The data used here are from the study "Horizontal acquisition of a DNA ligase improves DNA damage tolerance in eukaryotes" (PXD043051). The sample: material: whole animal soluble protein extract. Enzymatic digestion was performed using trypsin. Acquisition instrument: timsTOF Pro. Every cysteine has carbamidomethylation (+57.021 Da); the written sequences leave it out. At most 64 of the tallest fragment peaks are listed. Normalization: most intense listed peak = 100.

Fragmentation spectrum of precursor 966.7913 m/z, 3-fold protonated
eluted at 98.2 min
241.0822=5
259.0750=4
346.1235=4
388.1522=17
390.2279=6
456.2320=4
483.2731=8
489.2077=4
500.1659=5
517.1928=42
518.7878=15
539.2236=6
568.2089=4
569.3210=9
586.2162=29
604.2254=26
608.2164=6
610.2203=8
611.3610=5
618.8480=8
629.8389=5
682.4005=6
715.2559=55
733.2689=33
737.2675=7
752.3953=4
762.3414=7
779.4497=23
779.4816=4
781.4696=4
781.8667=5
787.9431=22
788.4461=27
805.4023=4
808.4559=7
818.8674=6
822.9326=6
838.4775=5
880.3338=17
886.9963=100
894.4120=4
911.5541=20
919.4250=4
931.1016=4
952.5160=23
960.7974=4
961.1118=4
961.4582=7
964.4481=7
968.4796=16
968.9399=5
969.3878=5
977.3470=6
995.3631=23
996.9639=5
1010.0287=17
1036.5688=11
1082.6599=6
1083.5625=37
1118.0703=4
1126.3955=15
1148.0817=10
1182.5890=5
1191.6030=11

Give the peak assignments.
* 456.2320 = y4
* 569.3210 = y5
* 682.4005 = y6
* 779.4497 = y7
* 390.2279 = y7^2+
* 483.2731 = y8^2+
* 1036.5688 = y9
* 518.7878 = y9^2+
* 618.8480 = y11^2+
* 787.9431 = y14^2+
* 838.4775 = y15^2+
* 886.9963 = y16^2+
* 952.5160 = y17^2+
* 1010.0287 = y18^2+
* 1083.5625 = y19^2+
* 1148.0817 = y20^2+
* 1191.6030 = y21^2+
* 388.1522 = b3
* 517.1928 = b4
* 604.2254 = b5
* 733.2689 = b6
* 880.3338 = b7
* 995.3631 = b8
* 1126.3955 = b9
* 1182.5890 = y21-H2O^2+
* 500.1659 = b4-NH3
* 586.2162 = b5-H2O
* 715.2559 = b6-H2O
* 977.3470 = b8-H2O
* 960.7974 = precursor-H2O^3+
* 961.1118 = precursor-NH3^3+
* 346.1235 = internal EES
* 788.4461 = y14^2+ 13C

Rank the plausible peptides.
{"[Gln->pyro-Glu]-QFEESEFDMPTPIQSIAWPILSHGR": 0.90}

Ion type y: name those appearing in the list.
y4, y5, y6, y7, y8, y9, y11, y14, y15, y16, y17, y18, y19, y20 and y21.

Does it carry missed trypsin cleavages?
Count: 0.